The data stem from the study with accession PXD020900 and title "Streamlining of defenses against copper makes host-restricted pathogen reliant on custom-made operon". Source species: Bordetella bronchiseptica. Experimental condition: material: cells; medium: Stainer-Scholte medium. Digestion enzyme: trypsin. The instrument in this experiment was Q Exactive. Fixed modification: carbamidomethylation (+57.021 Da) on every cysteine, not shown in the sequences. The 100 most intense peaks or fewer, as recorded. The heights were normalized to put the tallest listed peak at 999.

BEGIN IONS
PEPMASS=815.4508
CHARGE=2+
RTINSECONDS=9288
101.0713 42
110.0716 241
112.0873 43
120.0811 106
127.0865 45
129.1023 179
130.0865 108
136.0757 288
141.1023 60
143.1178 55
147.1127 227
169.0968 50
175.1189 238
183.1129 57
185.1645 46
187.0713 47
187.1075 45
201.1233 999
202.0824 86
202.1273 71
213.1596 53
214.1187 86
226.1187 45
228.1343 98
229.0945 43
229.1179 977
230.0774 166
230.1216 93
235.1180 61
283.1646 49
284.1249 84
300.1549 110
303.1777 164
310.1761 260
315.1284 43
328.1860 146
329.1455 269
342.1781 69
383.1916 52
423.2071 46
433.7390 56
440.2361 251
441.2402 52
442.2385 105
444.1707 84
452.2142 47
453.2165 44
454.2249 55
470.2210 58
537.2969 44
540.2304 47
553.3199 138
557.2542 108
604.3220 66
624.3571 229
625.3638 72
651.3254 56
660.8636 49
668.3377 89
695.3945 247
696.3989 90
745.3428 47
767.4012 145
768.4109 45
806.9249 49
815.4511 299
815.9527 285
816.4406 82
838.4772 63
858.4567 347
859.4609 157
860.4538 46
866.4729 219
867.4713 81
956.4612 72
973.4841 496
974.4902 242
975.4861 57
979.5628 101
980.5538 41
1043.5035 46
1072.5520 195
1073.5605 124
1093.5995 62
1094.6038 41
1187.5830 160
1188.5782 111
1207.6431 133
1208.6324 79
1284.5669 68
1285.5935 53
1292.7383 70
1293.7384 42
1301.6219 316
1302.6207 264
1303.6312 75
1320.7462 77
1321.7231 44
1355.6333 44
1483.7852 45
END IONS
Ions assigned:
  147.11 y1
  310.18 y2
  537.30 y4
  442.24 b4
  668.34 b6
  767.40 b7
  866.47 b8
  433.74 b8(2+)
  979.56 b9
  1093.60 b10
  1207.64 b11
  604.32 b11(2+)
  1320.75 b12
  660.86 b12(2+)
  1483.79 b13
  129.10 y1-18
  130.09 y1-17
  838.48 a8
  1292.74 a12
  806.92 parent-17(2+)
  815.45 parent(2+)
  112.09 imm(R-17)
  136.08 imm(Y)
  768.41 b7 13C
  815.95 parent(2+) 13C
  867.47 b8 13C
  1094.60 b10 13C
  1293.74 a12 13C
Peptide matches:
1) RGEVPEVVLNNLYK | 0.99
Calculated monoisotopic mass: 1628.8886 Da | Precursor error: -1.0 ppm | Bonds covered: 9 of 13 | Protein: DNA gyrase subunit A (gyrA, A0ABR4RD27) | Position in protein: 309-322 | Species: Bordetella bronchiseptica | Order not shown by the fragments: R1-V4, P5-E6
Probable second peptide in the scan: DLVNDVDYAALHQR/2 at m/z 814.90, with y1 175.12, b2 229.12, y2 303.18, b3 328.19, y3 440.24, y4 553.32, b5 557.25, y5 624.36, y6 695.39, y7 858.46, y8 973.48, y9 1072.55, y10 1187.58, y11 1301.62